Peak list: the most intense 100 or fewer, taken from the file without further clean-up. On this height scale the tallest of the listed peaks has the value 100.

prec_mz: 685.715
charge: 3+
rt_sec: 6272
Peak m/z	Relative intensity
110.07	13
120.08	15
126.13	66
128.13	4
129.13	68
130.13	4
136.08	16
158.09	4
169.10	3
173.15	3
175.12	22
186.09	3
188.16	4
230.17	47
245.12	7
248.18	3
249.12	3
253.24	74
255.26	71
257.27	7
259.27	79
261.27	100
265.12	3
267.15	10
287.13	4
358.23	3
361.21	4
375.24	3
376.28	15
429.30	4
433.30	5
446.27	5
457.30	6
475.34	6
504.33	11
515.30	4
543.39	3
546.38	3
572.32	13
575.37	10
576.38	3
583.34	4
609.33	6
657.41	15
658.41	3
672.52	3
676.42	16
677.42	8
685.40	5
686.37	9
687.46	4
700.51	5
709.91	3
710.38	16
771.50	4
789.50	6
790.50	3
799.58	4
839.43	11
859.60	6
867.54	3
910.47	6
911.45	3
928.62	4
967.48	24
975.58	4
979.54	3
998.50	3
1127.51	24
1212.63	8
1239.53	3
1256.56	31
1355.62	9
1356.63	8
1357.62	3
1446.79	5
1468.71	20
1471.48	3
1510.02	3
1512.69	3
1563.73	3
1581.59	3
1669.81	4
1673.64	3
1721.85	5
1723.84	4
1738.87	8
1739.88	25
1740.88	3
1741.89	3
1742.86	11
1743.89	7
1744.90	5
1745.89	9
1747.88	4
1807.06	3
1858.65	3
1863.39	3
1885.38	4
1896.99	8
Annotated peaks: reporter ion at 126.13 | reporter ion at 128.13 | reporter ion at 129.13 | reporter ion at 130.13 | Y immonium at 136.08 | y1-NH3 at 158.09 | y1 at 175.12 | cleaved tag at 230.17 | y2-NH3 at 245.12 | y3 at 375.24 | y4 at 446.27 | y5 at 609.33 | a2 at 672.52 | b2 at 700.51 | y6 at 710.38 | b3 at 799.58 | y7 at 839.43 | y8 at 910.47 | b4 at 928.62 | y9 at 967.48 | y10 at 1127.51 | y11-NH3 at 1239.53 | y11 at 1256.56 | y12 at 1355.62 | y12 iso1 at 1356.63 | b9 at 1446.79 | y13 at 1468.71
Call: (tmt)-K(tmt)LVEC(cam)GAETYALSR - 99%
Modifications: a TMT 6/10/11-plex tag on the N-terminus, a TMT 6/10/11-plex tag on K1 and carbamidomethylation on C5 | Calculated mass: 2054.1236 Da | Cleavages seen: 12 of 13 | Protein match: L-xylulose reductase (MGAL_10B084370, A0A8B6G2E5) | Location: 15-28 | Order not fixed by the main ion series: L12-S13

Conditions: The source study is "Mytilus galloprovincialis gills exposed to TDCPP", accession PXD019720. The sample is from Mytilus galloprovincialis. Conditions of this sample: run type: fraction series; material: gills; mixed conditions: control, solvent control (acetone) and TDCPP 10 µg/L at 7 and 28 days; extract: high pH reversed-phase peptide fraction; fraction: fraction 5. Enzyme: trypsin. The spectra were recorded on LTQ Orbitrap Elite.